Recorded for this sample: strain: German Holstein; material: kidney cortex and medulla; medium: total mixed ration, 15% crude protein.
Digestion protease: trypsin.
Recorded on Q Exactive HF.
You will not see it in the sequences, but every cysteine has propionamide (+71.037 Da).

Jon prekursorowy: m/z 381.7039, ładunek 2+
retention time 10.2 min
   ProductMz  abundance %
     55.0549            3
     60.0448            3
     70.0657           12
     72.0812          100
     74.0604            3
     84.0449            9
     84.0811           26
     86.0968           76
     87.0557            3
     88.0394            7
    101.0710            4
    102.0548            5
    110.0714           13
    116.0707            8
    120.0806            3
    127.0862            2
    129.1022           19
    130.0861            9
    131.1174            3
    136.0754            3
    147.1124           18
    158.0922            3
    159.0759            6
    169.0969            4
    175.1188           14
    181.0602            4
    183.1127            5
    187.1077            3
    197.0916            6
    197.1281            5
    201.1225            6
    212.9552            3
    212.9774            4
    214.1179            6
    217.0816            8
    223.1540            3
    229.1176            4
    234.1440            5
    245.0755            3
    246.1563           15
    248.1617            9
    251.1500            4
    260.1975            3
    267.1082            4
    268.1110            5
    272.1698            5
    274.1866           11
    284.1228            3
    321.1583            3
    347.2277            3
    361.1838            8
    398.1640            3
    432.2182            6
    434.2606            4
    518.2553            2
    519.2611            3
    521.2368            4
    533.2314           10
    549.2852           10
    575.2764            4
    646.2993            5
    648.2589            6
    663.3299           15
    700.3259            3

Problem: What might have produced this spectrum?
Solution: VNDSVTK
Assignment confidence: high, 99%

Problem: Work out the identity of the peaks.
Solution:
immonium V	72.0812
immonium K-NH3	84.0811
y1-H2O	129.1022
y1	147.1124
y6	663.3299
y5	549.2852
y2	248.1617
y1-NH3	130.0861
immonium D	88.0394
b2	214.1179
b2-NH3	197.0916
y6-NH3	646.2993
y4	434.2606
immonium T	74.0604
immonium N	87.0557
immonium S	60.0448
y3	347.2277
b4-H2O	398.1640